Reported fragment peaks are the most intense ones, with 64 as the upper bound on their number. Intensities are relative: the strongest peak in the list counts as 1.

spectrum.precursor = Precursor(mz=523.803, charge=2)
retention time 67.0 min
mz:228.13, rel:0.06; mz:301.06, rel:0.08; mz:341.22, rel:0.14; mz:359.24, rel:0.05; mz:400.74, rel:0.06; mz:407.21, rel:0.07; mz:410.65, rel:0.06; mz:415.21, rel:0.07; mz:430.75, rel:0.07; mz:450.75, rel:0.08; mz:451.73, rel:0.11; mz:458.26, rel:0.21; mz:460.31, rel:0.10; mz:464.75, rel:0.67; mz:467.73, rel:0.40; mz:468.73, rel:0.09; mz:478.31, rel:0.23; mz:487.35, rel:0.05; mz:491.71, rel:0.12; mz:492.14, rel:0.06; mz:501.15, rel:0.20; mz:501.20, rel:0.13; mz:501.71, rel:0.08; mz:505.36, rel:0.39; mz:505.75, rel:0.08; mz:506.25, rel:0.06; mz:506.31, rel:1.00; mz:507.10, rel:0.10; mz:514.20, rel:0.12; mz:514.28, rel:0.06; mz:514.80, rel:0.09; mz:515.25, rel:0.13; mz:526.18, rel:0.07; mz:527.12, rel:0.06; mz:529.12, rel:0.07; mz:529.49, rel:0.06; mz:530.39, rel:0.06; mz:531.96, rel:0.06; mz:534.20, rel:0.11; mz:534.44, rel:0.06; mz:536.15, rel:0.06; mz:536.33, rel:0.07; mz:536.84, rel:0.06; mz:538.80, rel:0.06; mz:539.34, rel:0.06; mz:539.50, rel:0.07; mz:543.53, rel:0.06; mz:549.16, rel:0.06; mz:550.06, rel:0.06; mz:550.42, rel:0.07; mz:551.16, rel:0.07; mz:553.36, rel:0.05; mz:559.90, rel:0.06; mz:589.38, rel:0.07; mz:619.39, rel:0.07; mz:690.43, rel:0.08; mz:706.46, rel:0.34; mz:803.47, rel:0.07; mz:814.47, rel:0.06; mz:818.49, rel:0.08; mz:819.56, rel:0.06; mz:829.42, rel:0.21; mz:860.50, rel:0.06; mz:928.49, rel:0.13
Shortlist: {"VEQALFARL": 0.75, "GDALALFRAL": 0.20}
Assignments for the first candidate: y3 359.24; b8++ 458.26; y4 506.31; p-H2O++ 514.80; y5 619.39; y6 690.43; y7 818.49

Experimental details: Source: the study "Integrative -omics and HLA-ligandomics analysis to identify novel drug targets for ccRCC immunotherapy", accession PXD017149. The sample material stems from Homo sapiens. Enzyme: none (no digestion step). Instrument used: LTQ Orbitrap. Fragmentation used: CID.